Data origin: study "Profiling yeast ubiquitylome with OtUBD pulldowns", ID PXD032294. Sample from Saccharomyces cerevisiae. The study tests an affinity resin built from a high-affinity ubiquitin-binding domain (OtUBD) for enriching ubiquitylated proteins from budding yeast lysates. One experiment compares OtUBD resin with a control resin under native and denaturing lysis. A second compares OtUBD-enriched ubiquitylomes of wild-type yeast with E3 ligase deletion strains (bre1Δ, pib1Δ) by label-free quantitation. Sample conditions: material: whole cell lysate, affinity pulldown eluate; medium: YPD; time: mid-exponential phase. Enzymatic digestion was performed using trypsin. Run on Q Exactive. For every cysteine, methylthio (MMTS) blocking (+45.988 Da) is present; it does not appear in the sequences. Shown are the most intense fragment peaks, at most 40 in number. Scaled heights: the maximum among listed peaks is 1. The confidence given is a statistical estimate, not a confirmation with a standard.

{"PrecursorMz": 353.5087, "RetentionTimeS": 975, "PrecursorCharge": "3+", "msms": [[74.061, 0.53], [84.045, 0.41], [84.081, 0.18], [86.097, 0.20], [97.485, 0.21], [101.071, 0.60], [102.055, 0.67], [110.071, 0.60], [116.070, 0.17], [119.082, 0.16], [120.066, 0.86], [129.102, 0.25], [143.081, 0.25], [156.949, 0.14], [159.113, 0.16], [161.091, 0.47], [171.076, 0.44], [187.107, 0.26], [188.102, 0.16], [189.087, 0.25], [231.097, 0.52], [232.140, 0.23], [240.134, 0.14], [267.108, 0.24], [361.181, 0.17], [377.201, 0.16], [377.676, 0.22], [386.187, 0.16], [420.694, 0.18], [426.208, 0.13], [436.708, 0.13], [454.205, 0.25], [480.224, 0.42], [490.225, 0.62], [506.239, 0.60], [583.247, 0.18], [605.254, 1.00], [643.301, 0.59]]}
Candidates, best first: {"VSTQHEKET": 0.99}
Error: +0.3 ppm
Matched intensity: 68%
Cleavages seen: 7 of 8
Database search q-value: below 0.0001
Species: Saccharomyces cerevisiae
Order taken from the database: K7-E8
Peak labels: 74.061 imm T, 84.045 imm E-H2O, 84.081 imm K-NH3, 101.071 imm Q, 102.055 y1-H2O, 110.071 imm H, 120.066 y1, 159.113 a2, 161.091 int(ST-CO), 171.076 int(ST-H2O), 187.107 b2, 189.087 int(ST), 231.097 y2-H2O, 267.108 int(HE), 377.201 y3, 377.676 y6-NH3++, 386.187 y6++, 436.708 y7++, 454.205 int(STQH), 480.224 y8++, 506.239 y4, 643.301 y5